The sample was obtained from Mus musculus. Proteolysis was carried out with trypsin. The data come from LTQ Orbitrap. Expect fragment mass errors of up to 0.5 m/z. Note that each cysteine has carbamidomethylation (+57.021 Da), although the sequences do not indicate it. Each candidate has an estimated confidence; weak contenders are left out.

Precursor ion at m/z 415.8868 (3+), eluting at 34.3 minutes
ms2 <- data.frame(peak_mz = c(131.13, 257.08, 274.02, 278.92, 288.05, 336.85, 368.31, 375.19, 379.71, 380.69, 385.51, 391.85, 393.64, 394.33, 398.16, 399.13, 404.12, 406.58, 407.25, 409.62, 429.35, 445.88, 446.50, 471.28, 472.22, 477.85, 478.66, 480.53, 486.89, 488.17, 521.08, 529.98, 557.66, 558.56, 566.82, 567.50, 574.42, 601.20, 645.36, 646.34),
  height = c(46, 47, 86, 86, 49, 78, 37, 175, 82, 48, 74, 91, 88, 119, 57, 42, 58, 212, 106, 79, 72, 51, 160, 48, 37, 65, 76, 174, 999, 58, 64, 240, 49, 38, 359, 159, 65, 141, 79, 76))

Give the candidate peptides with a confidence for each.
LCDVLAQAGHR(+6) (near certain, 99%)

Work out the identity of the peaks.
[(274.02, "b2"), (336.85, "b6 2+"), (375.19, "y3"), (379.71, "y7 2+"), (391.85, "b7-H2O 2+"), (446.50, "y4"), (486.89, "y9 2+"), (488.17, "b4"), (566.82, "y10 2+"), (574.42, "y5"), (601.20, "b5"), (645.36, "y6")]

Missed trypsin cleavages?
It has none.

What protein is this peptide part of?
Sulfite oxidase, mitochondrial (Suox, Q8R086), residues 299 to 309.

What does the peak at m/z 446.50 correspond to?
It is y4 at m/z 446.50: the last 4 residues (AGHR), charge 1+.